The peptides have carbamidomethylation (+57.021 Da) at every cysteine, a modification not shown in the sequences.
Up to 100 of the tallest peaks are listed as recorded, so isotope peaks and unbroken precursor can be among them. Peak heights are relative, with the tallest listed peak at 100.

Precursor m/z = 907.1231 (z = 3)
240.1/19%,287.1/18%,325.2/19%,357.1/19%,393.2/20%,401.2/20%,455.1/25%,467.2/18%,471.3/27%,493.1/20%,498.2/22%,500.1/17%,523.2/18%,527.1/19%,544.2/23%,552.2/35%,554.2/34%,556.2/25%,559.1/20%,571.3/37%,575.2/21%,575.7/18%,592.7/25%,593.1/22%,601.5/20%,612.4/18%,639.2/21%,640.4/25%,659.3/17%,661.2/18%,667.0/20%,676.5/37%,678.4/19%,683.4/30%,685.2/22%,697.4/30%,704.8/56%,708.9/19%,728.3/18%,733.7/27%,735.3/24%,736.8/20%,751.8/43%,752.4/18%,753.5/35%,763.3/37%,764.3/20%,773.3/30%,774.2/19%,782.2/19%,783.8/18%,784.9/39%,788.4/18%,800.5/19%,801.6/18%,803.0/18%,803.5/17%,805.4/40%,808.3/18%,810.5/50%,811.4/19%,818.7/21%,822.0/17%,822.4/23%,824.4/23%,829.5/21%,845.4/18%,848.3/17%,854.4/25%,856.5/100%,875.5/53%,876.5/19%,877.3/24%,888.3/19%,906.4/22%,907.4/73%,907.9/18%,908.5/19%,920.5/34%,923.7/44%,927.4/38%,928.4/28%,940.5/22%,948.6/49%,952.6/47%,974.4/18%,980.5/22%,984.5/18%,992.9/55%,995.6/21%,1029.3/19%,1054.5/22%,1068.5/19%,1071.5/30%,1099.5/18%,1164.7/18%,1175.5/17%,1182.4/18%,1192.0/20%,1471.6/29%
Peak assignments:
| m/z | ion |
|---|---|
| 527.1 | y4 |
| 640.4 | y5 +L |
| 753.5 | y6 +I |
| 854.4 | y7 +T |
| 685.2 | y12(2+) |
| 1175.5 | y21(2+) |
| 676.5 | b13(2+) |
| 803.0 | b16-H2O(2+) |
Interpretation: INAAYGDISDTETLASRSTILENHK
Reliability: favoured, 75%
Close rivals: anything else, outside chance, 25%
Observed mass: 2718.347 Da

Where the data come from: The sample was prepared from Trichodesmium erythraeum IMS101. The proteins were cleaved with trypsin. Instrument = Orbitrap Fusion. Fragment tolerance: 0.5 m/z.